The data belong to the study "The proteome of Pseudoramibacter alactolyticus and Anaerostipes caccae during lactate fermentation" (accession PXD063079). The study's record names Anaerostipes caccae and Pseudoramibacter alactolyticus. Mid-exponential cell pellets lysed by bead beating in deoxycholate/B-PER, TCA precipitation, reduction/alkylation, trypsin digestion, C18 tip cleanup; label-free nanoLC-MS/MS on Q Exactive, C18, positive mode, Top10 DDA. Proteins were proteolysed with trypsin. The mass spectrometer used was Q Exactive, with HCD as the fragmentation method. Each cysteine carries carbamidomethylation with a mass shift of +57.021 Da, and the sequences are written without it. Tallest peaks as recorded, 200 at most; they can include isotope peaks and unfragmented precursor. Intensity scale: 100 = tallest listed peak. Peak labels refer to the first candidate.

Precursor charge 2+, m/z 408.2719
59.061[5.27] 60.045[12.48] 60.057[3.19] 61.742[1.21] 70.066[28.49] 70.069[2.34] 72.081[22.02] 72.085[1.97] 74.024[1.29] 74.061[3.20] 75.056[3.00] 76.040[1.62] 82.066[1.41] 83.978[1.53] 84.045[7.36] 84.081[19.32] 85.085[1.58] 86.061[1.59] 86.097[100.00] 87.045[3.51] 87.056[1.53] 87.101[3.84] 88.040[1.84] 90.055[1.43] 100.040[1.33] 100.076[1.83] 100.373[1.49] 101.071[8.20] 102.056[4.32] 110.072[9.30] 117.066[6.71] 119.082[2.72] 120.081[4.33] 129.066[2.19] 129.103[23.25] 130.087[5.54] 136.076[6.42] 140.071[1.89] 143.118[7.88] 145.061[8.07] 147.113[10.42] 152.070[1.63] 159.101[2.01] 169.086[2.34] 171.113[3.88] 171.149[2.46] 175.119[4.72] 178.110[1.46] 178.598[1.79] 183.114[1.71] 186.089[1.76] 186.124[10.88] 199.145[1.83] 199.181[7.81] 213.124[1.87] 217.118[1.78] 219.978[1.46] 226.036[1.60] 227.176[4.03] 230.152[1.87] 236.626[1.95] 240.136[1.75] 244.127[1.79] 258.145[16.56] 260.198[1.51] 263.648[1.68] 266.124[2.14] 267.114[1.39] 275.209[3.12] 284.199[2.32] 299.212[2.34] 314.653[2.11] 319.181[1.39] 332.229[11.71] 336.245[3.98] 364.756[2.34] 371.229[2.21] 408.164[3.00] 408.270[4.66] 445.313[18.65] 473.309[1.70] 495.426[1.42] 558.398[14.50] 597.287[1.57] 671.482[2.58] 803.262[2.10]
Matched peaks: [(60.05, "a1+"), (84.08, "imm(K-NH3)"), (85.09, "imm(K-NH3) isotope"), (86.10, "imm(L/I)"), (87.10, "imm(L/I) isotope"), (117.07, "a2+"), (129.10, "y1-H2O+"), (130.09, "y1-NH3+"), (143.12, "int. GL-CO"), (145.06, "b2+"), (147.11, "y1+"), (171.11, "int. GL"), (186.12, "int. GK"), (199.18, "int. LL-CO"), (227.18, "int. LL"), (230.15, "a3+"), (240.14, "b3-H2O+"), (258.15, "b3+"), (275.21, "y2+"), (284.20, "int. GLL"), (332.23, "y3+"), (336.25, "y6++"), (364.76, "y7++"), (371.23, "b4+"), (408.27, "precursor++"), (445.31, "y4+"), (558.40, "y5+"), (671.48, "y6+")]
Potential peptides:
1) SGLLIGKK	99%
Mods: none; Elemental formula: C37H70N10O10; Calculated mass: 814.5276 Da; Precursor mass error: +2.0 ppm; Intensity explained: 62%; Bonds covered: 7 of 7; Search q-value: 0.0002; Residues the ladder does not order: none